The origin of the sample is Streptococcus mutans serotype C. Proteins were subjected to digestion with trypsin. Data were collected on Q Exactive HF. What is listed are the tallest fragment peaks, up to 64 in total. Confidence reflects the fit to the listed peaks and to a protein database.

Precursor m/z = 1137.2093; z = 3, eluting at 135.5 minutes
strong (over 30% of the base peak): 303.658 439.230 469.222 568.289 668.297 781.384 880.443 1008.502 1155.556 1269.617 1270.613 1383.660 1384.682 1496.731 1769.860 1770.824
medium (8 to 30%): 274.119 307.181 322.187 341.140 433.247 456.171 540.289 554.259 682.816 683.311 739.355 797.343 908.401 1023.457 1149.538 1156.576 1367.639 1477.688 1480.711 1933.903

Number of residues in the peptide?
Number of residues: 28.

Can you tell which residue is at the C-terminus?
Arginine, symbol R.

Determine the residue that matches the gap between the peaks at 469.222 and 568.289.
Subtraction gives 99.067, which matches the residue mass of valine (V) (99.068).

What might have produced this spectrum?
{"AHLM[Oxidation]VPQDDINNLYSWLNNFQVLNDTYR": "99%"}

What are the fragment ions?
mz,ion
274.119,int SW
322.187,b3
439.230,y3
456.171,int PQDD
469.222,b4
554.259,y4
568.289,b5
668.297,y5
682.816,b12++
739.355,b13++
781.384,y6
880.443,y7
1008.502,y8
1023.457,b9
1269.617,y10
1270.613,y10 M+1
1383.660,y11
1477.688,b13
1496.731,y12
1769.860,y14

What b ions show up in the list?
b3, b4, b5, b9, b12 and b13.

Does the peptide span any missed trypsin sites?
No, none.